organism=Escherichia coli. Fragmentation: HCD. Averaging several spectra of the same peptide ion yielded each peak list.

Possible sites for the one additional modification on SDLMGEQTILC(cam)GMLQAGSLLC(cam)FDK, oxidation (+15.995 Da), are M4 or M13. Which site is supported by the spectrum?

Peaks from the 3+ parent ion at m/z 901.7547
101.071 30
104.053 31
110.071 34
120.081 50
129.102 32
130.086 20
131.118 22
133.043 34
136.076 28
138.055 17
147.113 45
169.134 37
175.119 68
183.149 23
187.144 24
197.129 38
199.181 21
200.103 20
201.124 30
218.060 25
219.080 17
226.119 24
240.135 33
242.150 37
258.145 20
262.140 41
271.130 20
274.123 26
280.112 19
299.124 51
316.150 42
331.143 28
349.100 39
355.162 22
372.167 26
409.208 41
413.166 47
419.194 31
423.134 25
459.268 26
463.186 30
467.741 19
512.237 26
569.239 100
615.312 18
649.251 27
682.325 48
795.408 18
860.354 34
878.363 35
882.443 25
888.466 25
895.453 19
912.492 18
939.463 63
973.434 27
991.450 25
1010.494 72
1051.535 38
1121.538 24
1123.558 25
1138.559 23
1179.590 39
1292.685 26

The site that agrees with b4 at 463.186, b6 at 649.251 and b8 at 878.363 is M4 and not M13. M4 is the modified position, so the peptide reads SDLM(ox)GEQTILC(cam)GMLQAGSLLC(cam)FDK.

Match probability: 0.99
Assigned peaks: 101.07 -> immonium Q; 104.05 -> immonium M; 120.08 -> immonium F; 129.10 -> y1-H2O; 130.09 -> y1-NH3; 133.04 -> immonium C(cam); 147.11 -> y1; 200.10 -> QA internal; 201.12 -> SL internal; 218.06 -> C(cam)G internal; 240.14 -> GSL-H2O internal; 242.15 -> LQ internal; 258.15 -> GSL internal; 262.14 -> y2; 274.12 -> LC(cam) internal; 316.15 -> b3; 331.14 -> LC(cam)G internal; 349.10 -> C(cam)GM internal; 409.21 -> y3; 423.13 -> C(cam)FD internal; 463.19 -> b4; 569.24 -> y4; 649.25 -> b6; 682.33 -> y5; 795.41 -> y6; 860.35 -> b8-H2O; 878.36 -> b8; 882.44 -> y7; 939.46 -> y8; 973.43 -> b9-H2O; 991.45 -> b9; 1010.49 -> y9; 1121.54 -> y10-NH3; 1138.56 -> y10